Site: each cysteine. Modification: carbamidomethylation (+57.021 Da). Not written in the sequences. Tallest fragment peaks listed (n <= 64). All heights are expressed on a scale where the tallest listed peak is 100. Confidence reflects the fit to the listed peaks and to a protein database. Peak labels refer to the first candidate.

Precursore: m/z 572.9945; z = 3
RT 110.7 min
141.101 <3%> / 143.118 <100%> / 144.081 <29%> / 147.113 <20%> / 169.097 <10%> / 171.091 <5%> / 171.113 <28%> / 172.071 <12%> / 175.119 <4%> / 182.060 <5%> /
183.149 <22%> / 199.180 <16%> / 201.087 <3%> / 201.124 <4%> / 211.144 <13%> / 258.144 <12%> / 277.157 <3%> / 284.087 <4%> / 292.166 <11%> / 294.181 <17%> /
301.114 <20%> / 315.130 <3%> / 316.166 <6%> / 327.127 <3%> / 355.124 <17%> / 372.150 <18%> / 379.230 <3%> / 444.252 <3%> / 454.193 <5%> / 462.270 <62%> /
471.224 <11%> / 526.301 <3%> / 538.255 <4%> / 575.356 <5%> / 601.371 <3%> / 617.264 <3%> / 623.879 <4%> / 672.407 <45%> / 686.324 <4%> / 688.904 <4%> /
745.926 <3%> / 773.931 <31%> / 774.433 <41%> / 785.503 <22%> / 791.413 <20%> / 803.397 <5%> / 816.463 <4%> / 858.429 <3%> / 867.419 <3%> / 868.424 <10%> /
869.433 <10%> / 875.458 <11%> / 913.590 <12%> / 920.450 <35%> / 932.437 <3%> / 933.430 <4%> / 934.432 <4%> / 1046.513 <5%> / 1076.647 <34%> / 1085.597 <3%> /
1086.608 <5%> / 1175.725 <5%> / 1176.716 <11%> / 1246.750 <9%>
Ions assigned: 147.11 -> y1 +K; 294.18 -> y2 +F; 462.27 -> y4 +PA; 575.36 -> y5 +L; 672.41 -> y6 +P; 785.50 -> y7 +L; 913.59 -> y8 +K; 1076.65 -> y9 +Y; 1175.73 -> y10 +V; 1246.75 -> y11 +A; 623.88 -> y11²⁺; 773.93 -> y14²⁺ +GNE; 171.11 -> b2 +AV; 471.22 -> b5 +GNE; 277.16 -> y2-NH3; 454.19 -> b5-NH3; 143.12 -> a2; 141.10 -> int(PA-CO); 169.10 -> int(PA); 172.07 -> int(GN); 183.15 -> int(LP-CO); 201.09 -> int(EA); 211.14 -> int(LP); 292.17 -> int(YK); 301.11 -> int(GNE); 315.13 -> int(NEA); 316.17 -> int(PAF); 372.15 -> int(GNEA); 526.30 -> int(PLPAF); 774.43 -> y14²⁺+i
Candidate: AVGNEAVYKLPLPAFK
Conf.: secure, 99%
PTMs: none
Calculated mass: 1715.9610 Da
Precursor error: +0.4 ppm
Explained intensity: 69%
Bonds covered: 11 of 15

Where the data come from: Sample details: organism: Bdellovibrio bacteriovorus; material: cells; extract: whole cell extract; method: Q Exactive, HCD, 120 min gradient. Proteins were proteolysed with trypsin. Precursors were fragmented using HCD.